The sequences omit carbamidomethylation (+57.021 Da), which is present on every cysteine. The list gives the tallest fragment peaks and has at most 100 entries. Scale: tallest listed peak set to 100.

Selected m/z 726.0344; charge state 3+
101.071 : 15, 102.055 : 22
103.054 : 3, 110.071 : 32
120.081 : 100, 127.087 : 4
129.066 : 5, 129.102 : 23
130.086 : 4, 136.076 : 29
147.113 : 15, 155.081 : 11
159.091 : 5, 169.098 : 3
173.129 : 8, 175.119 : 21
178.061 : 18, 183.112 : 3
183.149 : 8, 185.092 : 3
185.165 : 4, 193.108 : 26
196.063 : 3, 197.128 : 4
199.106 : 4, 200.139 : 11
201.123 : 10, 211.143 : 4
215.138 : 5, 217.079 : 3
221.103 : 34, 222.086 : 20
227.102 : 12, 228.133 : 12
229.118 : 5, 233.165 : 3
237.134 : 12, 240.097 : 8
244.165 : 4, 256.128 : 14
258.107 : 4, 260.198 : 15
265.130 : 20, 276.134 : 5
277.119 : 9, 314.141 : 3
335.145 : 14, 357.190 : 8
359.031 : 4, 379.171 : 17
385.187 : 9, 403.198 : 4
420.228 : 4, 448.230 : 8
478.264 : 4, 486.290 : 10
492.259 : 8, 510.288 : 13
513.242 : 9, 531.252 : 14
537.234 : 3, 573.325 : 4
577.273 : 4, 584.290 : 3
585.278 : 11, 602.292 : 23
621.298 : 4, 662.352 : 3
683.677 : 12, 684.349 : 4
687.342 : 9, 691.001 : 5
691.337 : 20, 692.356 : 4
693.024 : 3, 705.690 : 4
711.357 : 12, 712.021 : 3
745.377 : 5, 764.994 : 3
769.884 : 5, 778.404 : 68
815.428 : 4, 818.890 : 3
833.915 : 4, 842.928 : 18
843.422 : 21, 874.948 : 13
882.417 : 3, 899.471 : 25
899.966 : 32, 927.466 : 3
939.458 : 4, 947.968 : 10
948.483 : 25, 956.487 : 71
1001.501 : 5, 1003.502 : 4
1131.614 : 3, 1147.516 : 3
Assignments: 175.119 [y1 +R] | 510.288 [y8 2+] | 778.404 [y12 2+] | 842.928 [y13 2+ +E] | 899.471 [y14 2+ +L] | 956.487 [y15 2+ +N] | 683.677 [y16 3+ +H] | 265.130 [b2 +[+26.0157]-TH] | 379.171 [b3 +N] | 492.259 [b4 +L] | 621.298 [b5 +E] | 1001.501 [b16 2+] | 769.884 [y12-NH3 2+] | 833.915 [y13-H2O 2+] | 947.968 [y15-NH3 2+] | 237.134 [a2] | 537.234 [int. EPYF] | 102.055 [imm(E)] | 110.071 [imm(H)] | 120.081 [imm(F)] | 136.076 [imm(Y)] | 899.966 [y14 2+ isotope]
Rank 1: [+26.0157]-THNLEPYFESFINNLRR, 0.25
Precursor neutral mass: 2175.081 Da

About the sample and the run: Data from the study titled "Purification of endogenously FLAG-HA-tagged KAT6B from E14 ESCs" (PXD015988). Sample from Mus musculus. Sample conditions: strain: E14 embryonic stem cells; material: nuclear extract; genotype: endogenous N-terminal FLAG-HA-tagged Kat6b; treatment: FLAG affinity purification, bait KAT6B; extract: anti-FLAG pull-down eluate, in-gel trypsin digest. Proteins were digested with trypsin. Which instrument and fragmentation? Orbitrap Fusion Lumos and HCD.